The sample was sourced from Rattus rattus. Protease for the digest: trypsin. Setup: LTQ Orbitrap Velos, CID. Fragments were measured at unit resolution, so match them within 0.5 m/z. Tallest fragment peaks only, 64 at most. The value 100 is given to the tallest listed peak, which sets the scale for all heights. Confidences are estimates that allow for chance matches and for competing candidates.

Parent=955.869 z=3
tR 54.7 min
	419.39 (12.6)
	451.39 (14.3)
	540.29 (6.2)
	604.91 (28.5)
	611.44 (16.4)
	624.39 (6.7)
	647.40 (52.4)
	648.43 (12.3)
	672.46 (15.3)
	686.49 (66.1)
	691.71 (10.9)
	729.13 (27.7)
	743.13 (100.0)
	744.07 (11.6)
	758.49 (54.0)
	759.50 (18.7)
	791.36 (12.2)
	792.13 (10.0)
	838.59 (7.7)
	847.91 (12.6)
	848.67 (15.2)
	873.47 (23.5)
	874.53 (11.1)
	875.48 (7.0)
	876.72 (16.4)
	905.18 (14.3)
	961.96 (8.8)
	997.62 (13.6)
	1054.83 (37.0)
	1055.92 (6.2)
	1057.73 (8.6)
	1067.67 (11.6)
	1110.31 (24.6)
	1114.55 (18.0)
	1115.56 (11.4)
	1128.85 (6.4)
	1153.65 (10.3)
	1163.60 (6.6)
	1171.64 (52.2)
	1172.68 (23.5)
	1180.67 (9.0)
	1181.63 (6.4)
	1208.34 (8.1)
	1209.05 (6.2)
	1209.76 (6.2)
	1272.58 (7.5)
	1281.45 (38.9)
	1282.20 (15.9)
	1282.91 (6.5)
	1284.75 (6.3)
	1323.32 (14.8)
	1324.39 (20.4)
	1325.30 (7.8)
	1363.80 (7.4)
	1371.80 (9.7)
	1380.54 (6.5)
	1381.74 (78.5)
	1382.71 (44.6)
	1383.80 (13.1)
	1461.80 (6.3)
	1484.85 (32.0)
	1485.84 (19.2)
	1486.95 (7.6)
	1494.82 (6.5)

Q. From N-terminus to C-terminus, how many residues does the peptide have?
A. 17 residues.

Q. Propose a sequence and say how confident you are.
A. {"[+304.2054]-NLDK[+304.2054]EYLPIGGLADFC[+57.0215]K[+304.2054]": 0.99}

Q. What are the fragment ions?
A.
b(1): 419.39
y(1): 451.39
b(4)++: 540.29
b(5)++: 604.91
y(2): 611.44
b(3): 647.40
b(3) 13C: 648.43
b(6)++: 686.49
y(10)++: 691.71
b(7)++: 743.13
y(3): 758.49
y(3) 13C: 759.50
b(8)++: 791.36
b(9)++: 847.91
y(4): 873.47
y(4) 13C: 874.53
b(10)++: 876.72
b(11)++: 905.18
b(12)++: 961.96
b(14)++: 1054.83
y(6): 1057.73
y(14)++: 1110.31
y(7): 1114.55
y(7) 13C: 1115.56
y(8)-H2O: 1153.65
y(8): 1171.64
y(8) 13C: 1172.68
b(16)++: 1208.34
y(9): 1284.75
y(10)-H2O: 1363.80
b(6): 1371.80
y(10): 1381.74
y(10) 13C: 1382.71
b(7): 1484.85
b(7) 13C: 1485.84
y(11): 1494.82

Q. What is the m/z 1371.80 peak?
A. The peak at m/z 1371.80 belongs to b(6), i.e. the first 6 residues (NLDKEY), charge 1+.

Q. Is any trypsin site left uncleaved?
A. The chain stayed uncut after K4, which makes 1.

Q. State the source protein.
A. Aspartate aminotransferase, mitochondrial (Got2, P00507, Rattus norvegicus), residues 91 to 107 (shared; other genes: 1).